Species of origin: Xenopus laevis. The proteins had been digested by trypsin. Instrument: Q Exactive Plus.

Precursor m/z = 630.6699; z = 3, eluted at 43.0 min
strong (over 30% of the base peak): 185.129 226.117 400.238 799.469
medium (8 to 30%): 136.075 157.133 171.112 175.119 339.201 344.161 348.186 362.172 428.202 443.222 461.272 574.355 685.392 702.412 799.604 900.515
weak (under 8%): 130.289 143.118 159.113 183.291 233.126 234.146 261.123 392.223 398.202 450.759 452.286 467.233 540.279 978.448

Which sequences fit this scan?
LASGNPYTSVTPQIINSK (almost certain, 99%)

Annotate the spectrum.
136.075  immonium Y
157.133  a2
185.129  b2
226.117  internal PQ
233.126  internal PY-28
234.146  y2
261.123  internal PY
339.201  internal PQI
344.161  internal PYT-18
348.186  y3
362.172  internal PYT
400.238  y7(2+)
443.222  b5
450.759  y8(2+)
452.286  internal PQII
461.272  y4
540.279  b6
574.355  y5
685.392  y6-17
702.412  y6
799.469  y7
900.515  y8

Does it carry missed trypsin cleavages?
Missed sites: 0.

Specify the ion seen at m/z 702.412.
m/z 702.412 is due to y6, that is, the last 6 residues (QIINSK), charge 1+.

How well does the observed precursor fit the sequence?
Compared with the calculated m/z (630.6704), the error amounts to -0.8 ppm.

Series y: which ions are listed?
y2, y3, y4, y5, y6, y7 and y8.